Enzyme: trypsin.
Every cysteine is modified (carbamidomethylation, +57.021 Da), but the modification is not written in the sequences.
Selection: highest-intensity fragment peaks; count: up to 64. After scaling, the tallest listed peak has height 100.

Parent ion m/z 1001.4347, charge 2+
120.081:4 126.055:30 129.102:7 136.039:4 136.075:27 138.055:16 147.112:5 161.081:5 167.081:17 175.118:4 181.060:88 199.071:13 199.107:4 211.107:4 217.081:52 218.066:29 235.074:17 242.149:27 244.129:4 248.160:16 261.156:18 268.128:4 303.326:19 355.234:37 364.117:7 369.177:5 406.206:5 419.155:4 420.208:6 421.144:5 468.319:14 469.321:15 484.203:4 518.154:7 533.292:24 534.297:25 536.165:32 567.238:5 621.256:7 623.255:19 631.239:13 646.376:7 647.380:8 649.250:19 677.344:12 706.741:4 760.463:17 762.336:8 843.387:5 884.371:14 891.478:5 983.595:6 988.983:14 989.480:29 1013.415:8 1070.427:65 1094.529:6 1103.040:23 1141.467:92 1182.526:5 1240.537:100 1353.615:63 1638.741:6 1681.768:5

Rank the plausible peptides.
M(+15.99)SEGDIIVAGENFGCGSSR (99%)

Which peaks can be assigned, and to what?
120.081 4 Imm-F
126.055 30 unknown
129.102 7 unknown
136.039 4 unknown
136.075 27 unknown
138.055 16 unknown
147.112 5 unknown
161.081 5 unknown
167.081 17 unknown
175.118 4 y1
181.060 88 unknown
199.071 13 int(SE-H2O)
199.107 4 unknown
211.107 4 unknown
217.081 52 int(SE)
218.066 29 unknown
235.074 17 b2
242.149 27 unknown
244.129 4 unknown
248.160 16 unknown
261.156 18 unknown
268.128 4 unknown
303.326 19 unknown
355.234 37 unknown
364.117 7 b3
369.177 5 unknown
406.206 5 y4
419.155 4 unknown
420.208 6 unknown
421.144 5 b4
468.319 14 unknown
469.321 15 unknown
484.203 4 unknown
518.154 7 b5-H2O
533.292 24 unknown
534.297 25 unknown
536.165 32 b5
567.238 5 unknown
621.256 7 a6
623.255 19 y6
631.239 13 b6-H2O
646.376 7 unknown
647.380 8 unknown
649.250 19 b6
677.344 12 unknown
706.741 4 unknown
760.463 17 unknown
762.336 8 b7
843.387 5 b8-H2O
884.371 14 y8
891.478 5 unknown
983.595 6 unknown
988.983 14 unknown
989.480 29 b10
1013.415 8 y9
1070.427 65 y10
1094.529 6 unknown
1103.040 23 unknown
1141.467 92 y11
1182.526 5 unknown
1240.537 100 y12
1353.615 63 y13
1638.741 6 y16
1681.768 5 unknown

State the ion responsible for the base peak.
The ion at m/z 1240.537 is y12, corresponding to the last 12 residues (VAGENFGCGSSR), charge 1+.

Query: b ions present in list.
b2, b3, b4, b5, b6, b7 and b10.